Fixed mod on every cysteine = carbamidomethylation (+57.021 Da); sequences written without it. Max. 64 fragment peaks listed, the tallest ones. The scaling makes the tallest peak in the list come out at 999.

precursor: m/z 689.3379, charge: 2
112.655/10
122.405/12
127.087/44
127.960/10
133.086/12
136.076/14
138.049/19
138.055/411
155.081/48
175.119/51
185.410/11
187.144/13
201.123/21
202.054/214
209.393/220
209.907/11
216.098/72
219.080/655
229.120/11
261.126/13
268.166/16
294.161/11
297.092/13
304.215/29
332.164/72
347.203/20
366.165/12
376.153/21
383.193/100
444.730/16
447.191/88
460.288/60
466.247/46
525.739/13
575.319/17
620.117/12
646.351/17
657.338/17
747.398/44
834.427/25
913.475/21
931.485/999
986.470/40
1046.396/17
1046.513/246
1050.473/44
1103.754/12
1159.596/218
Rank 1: AM(ox)IDPSTADITAR
Chance of being right: 99%
PTMs: oxidation on M2
Formula: C56H96N16O22S
Theoretical neutral mass: 1376.6606 Da
Precursor mass error: +0.5 ppm
Bond coverage: 10 of 12
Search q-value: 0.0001
Precursor neutral mass: 1376.661 Da
Order not shown by the fragments: A1-M2, T11-A12
Identified fragments: {"155.081": "b2-CH4SO+", "175.119": "y1+", "201.123": "int ID-CO", "219.080": "b2+", "229.120": "int ID", "261.126": "int M(ox)I", "268.166": "b3-CH4SO+", "332.164": "b3+", "347.203": "y3+", "376.153": "int M(ox)ID", "383.193": "b4-CH4SO+", "447.191": "b4+", "460.288": "y4+", "466.247": "y9++", "575.319": "y5+", "646.351": "y6+", "657.338": "prec-CH4SO++", "747.398": "y7+", "834.427": "y8+", "913.475": "y9-H2O+", "931.485": "y9+", "1046.513": "y10+", "1159.596": "y11+"}

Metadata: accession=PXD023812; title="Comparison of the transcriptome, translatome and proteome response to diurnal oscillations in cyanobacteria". The sample was prepared from Synechocystis sp. PCC 6803 substr. GT-I. Sample conditions: strain: PCC 6803 substrain GT-I; material: cells; medium: BG-11; setting: turbidostat photobioreactor, artificial day-night light regime, 7% CO2. For digestion, trypsin was used. How were the spectra acquired? On Q Exactive HF, using HCD.